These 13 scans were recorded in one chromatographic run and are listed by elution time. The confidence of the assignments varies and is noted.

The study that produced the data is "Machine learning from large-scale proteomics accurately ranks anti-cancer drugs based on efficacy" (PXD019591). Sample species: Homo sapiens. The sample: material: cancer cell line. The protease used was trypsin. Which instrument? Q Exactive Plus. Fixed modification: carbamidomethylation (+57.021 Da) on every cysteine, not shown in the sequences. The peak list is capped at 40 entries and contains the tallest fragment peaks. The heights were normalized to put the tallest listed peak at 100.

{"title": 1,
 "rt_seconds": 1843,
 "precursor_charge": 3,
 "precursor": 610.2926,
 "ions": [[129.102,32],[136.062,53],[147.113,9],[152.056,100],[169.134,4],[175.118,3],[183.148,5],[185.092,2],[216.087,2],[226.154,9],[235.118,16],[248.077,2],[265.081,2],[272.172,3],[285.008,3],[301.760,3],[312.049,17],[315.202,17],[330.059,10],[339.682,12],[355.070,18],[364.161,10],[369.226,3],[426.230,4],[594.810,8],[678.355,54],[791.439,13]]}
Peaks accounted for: 129.102: y1-H2O; 147.113: y1; 315.202: y3; 339.682: y6^2; 364.161: int PHE; 426.230: y4-H2O; 678.355: y6; 791.439: y7
Matches:
1. ANS(ph)KSEGSPVLPHEPAK selected as M+1 (0.85)
2. another sequence or form (0.15)
Explained intensity: 37%

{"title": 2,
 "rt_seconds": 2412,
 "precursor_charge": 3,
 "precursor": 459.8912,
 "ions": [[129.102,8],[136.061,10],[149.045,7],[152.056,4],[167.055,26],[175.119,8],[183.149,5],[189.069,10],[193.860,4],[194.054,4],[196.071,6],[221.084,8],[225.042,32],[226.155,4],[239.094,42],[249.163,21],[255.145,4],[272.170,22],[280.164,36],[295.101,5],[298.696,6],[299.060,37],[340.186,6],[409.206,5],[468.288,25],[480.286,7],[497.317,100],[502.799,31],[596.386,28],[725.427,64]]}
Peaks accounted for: 175.119: y1; 189.069: b2; 226.155: int PK; 249.163: y4^2; 255.145: y2-NH3; 272.170: y2; 298.696: y5^2; 340.186: int PLE; 468.288: y8^2; 480.286: y4-NH3; 497.317: y4; 502.799: y9-H3PO4^2; 596.386: y5; 725.427: y6
Matches:
1. MGSS(ph)PLEVPKPR (0.95)
Explained intensity: 58%

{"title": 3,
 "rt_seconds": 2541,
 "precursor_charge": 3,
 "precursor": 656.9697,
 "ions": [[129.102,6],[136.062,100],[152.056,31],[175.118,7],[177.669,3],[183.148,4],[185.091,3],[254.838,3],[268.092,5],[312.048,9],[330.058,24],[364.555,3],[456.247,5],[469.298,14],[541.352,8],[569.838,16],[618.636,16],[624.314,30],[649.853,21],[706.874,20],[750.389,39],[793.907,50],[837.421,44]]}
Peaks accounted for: 175.118: y1; 469.298: y8^2; 541.352: y4; 569.838: y10^2; 624.314: parent-H3PO4^3; 649.853: y11^2; 706.874: y12^2; 750.389: y13^2; 793.907: y14^2; 837.421: y15^2
Matches:
1. S(ph)QSSSNCSNPISVPLRR (0.99)
Explained intensity: 54%

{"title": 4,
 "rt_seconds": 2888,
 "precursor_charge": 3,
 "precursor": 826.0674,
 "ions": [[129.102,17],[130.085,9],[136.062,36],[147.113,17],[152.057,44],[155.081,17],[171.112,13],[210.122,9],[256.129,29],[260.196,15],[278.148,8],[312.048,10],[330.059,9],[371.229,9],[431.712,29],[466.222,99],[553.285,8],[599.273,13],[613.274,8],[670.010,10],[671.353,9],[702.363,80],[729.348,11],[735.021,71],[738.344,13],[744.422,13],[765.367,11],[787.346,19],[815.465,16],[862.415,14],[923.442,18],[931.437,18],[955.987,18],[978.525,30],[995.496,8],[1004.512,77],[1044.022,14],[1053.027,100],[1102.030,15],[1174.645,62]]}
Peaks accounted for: 129.102: y1-H2O; 130.085: y1-NH3; 147.113: y1; 155.081: b2-H2O; 256.129: b3-H2O; 260.196: y2; 371.229: y3-H2O; 553.285: int PNQGR; 735.021: y19^3; 744.422: y6; 815.465: y7; 955.987: y17-H3PO4^2; 978.525: y8; 995.496: b19-H3PO4^2; 1004.512: y18-H3PO4^2; 1102.030: y19^2; 1174.645: y10
Matches:
1. ATTPPNQGRPDS(ph)PVYANLQELK (0.90)
Explained intensity: 42%

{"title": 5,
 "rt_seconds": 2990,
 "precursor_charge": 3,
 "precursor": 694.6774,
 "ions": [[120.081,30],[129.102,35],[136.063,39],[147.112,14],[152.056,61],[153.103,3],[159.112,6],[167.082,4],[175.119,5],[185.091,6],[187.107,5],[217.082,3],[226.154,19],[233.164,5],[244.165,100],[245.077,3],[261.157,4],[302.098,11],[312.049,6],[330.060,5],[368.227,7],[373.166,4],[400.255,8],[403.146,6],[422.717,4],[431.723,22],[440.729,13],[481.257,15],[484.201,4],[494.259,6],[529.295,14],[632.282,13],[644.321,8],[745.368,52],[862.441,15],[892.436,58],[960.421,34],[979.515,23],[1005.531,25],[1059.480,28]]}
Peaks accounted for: 120.081: Imm-F; 129.102: y1-H2O; 147.112: y1; 159.112: int SV-CO; 167.082: int PS-H2O; 185.091: int PS; 187.107: int SV; 217.082: int TD; 226.154: y2-H2O; 233.164: int LF-CO; 244.165: y2; 245.077: int DE; 261.157: int LF; 302.098: int DEG; 368.227: b4-H3PO4; 400.255: y4; 403.146: int TDEG; 440.729: b10-H3PO4^2; 494.259: y9-H2O^2; 529.295: y5; 632.282: b6-H2O; 644.321: y6; 745.368: y7; 892.436: y8; 960.421: b10-H2O; 979.515: b11-H3PO4; 1005.531: y9; 1059.480: b11-H2O
Matches:
1. KVAS(ph)PSPSGSVLFTDEGVPK (0.75)
2. KVASPS(ph)PSGSVLFTDEGVPK (0.20)

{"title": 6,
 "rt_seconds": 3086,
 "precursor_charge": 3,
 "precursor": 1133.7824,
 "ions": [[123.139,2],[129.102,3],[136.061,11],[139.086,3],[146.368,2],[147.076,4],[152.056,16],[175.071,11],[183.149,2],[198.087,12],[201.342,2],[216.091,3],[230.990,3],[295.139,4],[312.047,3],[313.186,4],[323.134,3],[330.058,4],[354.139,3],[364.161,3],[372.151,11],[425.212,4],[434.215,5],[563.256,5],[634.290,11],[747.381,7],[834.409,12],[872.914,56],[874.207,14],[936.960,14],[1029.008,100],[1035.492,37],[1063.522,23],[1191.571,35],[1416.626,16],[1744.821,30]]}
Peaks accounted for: 147.076: a2; 175.071: b2; 313.186: int PSK; 372.151: b4-H3PO4; 425.212: int PGGNV; 434.215: y3; 563.256: y4; 634.290: y5; 747.381: y6; 834.409: y7; 872.914: y17^2; 936.960: y18^2; 1029.008: y20^2; 1063.522: y9; 1191.571: y11; 1416.626: y27-H3PO4^2; 1744.821: y17
Matches:
1. SSS(ph)QPS(ph)SCCSDPSKPGGNVEGATQSLAEQMR (0.20)
2. SSS(ph)QPSS(ph)CCSDPSKPGGNVEGATQSLAEQMR (0.20)
3. SSS(ph)QPSSCCS(ph)DPSKPGGNVEGATQSLAEQMR (0.15)
4. SSSQPS(ph)S(ph)CCSDPSKPGGNVEGATQSLAEQMR (0.05)
5. another sequence or form (0.40)

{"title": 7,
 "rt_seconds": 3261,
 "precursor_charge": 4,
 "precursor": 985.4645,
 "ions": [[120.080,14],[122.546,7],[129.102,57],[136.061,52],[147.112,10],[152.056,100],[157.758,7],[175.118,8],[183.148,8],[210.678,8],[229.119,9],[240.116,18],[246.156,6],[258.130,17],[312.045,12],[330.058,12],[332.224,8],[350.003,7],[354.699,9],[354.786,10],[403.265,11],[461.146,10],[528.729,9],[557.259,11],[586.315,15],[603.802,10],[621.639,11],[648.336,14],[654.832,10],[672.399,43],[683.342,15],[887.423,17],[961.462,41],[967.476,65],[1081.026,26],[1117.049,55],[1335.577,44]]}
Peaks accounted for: 120.080: Imm-F; 129.102: y1-H2O; 147.112: y1; 332.224: y3; 403.265: y4; 528.729: y10^2; 586.315: b6; 603.802: y12-H3PO4^2; 621.639: b19^3; 672.399: y7; 683.342: b14^2; 967.476: b20^2; 1117.049: b23^2
Matches:
1. KEGITGPPADSSKPIGPDDAIDALSSDFTCGS(ph)PTAAGKK (0.80)
2. KEGITGPPADSSKPIGPDDAIDALSSDFT(ph)CGSPTAAGKK (0.05)
3. another sequence or form (0.15)

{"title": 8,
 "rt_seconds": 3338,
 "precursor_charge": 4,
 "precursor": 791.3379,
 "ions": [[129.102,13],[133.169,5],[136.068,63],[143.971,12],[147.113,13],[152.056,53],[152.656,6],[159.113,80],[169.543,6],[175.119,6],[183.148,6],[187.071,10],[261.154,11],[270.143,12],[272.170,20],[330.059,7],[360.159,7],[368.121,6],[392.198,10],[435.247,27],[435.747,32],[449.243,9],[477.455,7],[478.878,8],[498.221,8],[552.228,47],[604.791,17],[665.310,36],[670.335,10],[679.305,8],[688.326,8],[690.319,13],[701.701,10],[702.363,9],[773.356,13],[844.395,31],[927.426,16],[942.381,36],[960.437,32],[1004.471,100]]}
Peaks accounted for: 129.102: y1-H2O; 147.113: y1; 159.113: a2; 261.154: y3; 270.143: b3-H3PO4; 368.121: b3; 392.198: y4; 552.228: y5; 665.310: y6; 1004.471: y18^2
Matches:
1. SVT(ph)PDSLGHT(ph)PPARGEEELSNYICMGGK (0.25)
2. S(ph)VTPDSLGHT(ph)PPARGEEELSNYICMGGK (0.25)
3. SVT(ph)PDS(ph)LGHTPPARGEEELSNYICMGGK (0.15)
4. S(ph)VTPDS(ph)LGHTPPARGEEELSNYICMGGK (0.15)
5. another sequence or form (0.20)

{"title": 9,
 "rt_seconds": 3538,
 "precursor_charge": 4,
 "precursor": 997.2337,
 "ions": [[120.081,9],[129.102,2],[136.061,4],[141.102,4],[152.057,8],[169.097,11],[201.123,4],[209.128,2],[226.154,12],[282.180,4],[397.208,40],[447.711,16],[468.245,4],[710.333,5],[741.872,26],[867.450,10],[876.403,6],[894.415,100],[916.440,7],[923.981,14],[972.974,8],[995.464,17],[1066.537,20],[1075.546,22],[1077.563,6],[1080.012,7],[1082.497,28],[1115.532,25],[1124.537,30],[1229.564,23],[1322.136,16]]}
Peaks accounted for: 120.081: Imm-F; 129.102: y1-H2O; 141.102: int AP-CO; 169.097: int AP; 201.123: int SL; 209.128: b2-NH3; 226.154: b2; 282.180: int PAI; 397.208: int PAID; 447.711: y9^2; 710.333: y7; 867.450: b19-H3PO4^2; 876.403: y9-H2O; 894.415: y9; 916.440: b19^2; 923.981: b20-H3PO4^2; 972.974: b20^2; 995.464: y10; 1075.546: b23-H3PO4^2; 1077.563: b11-H3PO4; 1080.012: b22-H2O^2; 1082.497: y11; 1115.532: b23-H2O^2; 1124.537: b23^2; 1229.564: y12
Matches:
1. KPHTSLTTAAS(ph)PVSTSAGGIMTAPAIDIFSTPSSSNSTSK (0.45)
2. KPHTS(ph)LTTAASPVSTSAGGIMTAPAIDIFSTPSSSNSTSK (0.10)
3. KPHT(ph)SLTTAASPVSTSAGGIMTAPAIDIFSTPSSSNSTSK (0.05)
4. KPHTSLTTAASPVSTS(ph)AGGIMTAPAIDIFSTPSSSNSTSK (0.05)
5. another sequence or form (0.35)

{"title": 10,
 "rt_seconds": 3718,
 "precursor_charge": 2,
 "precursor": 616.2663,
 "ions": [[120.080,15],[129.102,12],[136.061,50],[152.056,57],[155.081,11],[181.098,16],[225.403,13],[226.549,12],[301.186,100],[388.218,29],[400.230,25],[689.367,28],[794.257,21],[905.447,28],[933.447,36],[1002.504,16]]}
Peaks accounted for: 120.080: Imm-F; 129.102: y1-H2O; 155.081: int PG; 301.186: y3; 388.218: y4; 689.367: y7; 905.447: y9-H3PO4; 1002.504: y10-H3PO4
Matches:
1. MPS(ph)FGMLSPGK (0.99)
Explained intensity: 51%

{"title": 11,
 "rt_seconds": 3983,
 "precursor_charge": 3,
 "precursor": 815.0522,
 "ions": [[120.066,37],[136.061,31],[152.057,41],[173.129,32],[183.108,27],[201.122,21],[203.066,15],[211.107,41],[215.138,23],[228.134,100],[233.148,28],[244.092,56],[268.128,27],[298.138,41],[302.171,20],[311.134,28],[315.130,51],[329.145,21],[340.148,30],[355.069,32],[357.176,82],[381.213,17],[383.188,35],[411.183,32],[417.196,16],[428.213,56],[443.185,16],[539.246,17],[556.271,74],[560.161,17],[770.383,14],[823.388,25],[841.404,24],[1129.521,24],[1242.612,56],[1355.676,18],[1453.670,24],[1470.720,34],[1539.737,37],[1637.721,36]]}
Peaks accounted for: 120.066: y1; 173.129: int SL-CO; 201.122: int SL; 203.066: int DS; 211.107: b2-NH3; 215.138: y2-H2O; 228.134: b2; 233.148: y2; 244.092: int NE; 302.171: y3-H2O; 311.134: int EAQ-H2O; 315.130: int NEA; 329.145: int EAQ; 340.148: b3-NH3; 357.176: b3; 411.183: b4-NH3; 417.196: y4-H2O; 428.213: b4; 443.185: int NEAQ; 539.246: b5-NH3; 556.271: b5; 823.388: b8-H2O; 841.404: b8
Matches:
1. LNEAQPSTIATS(ph)MRDSLIDSLT (0.30)
2. LNEAQPSTIATSMRDS(ph)LIDSLT (0.25)
3. LNEAQPSTIAT(ph)SMRDSLIDSLT (0.20)
4. LNEAQPSTIATSMRDSLIDS(ph)LT (0.10)
5. another sequence or form (0.15)

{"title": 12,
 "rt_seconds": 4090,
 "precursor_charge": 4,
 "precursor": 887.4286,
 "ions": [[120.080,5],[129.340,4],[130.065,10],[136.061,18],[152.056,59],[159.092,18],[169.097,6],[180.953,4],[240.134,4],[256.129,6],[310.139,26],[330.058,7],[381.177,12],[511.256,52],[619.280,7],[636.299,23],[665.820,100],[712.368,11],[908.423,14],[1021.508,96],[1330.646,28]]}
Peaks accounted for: 159.092: Imm-W; 169.097: int PA; 256.129: int PAS; 310.139: int PDP; 381.177: int PAPD; 511.256: b9^2; 665.820: y14^2; 712.368: y8; 908.423: b8; 1021.508: b9; 1330.646: y14
Matches:
1. RSS(ph)VDLGLLSSWSLPASPAPDPPDPPDSAGPGPAR (0.30)
2. RS(ph)SVDLGLLSSWSLPASPAPDPPDPPDSAGPGPAR (0.25)
3. another sequence or form (0.45)

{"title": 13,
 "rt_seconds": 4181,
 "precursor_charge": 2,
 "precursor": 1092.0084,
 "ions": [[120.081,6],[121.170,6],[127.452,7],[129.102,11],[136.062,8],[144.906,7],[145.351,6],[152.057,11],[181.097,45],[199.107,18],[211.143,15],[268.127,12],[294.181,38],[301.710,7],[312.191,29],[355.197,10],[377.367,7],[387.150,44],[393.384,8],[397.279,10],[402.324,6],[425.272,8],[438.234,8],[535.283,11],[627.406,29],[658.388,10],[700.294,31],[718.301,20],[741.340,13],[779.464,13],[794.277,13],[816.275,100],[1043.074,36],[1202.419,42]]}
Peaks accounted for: 199.107: b2-NH3; 294.181: int PTL-H2O; 312.191: int PTL; 355.197: int PLGS; 387.150: int DPSS; 627.406: y6; 718.301: b8-H3PO4; 816.275: b8; 1202.419: b12
Matches:
1. KSS(ph)SSSGDPSSDPLGSPTLLAL (0.10)
2. KSSSSS(ph)GDPSSDPLGSPTLLAL (0.10)
3. KSSSS(ph)SGDPSSDPLGSPTLLAL (0.10)
4. KS(ph)SSSSGDPSSDPLGSPTLLAL (0.10)
5. another sequence or form (0.60)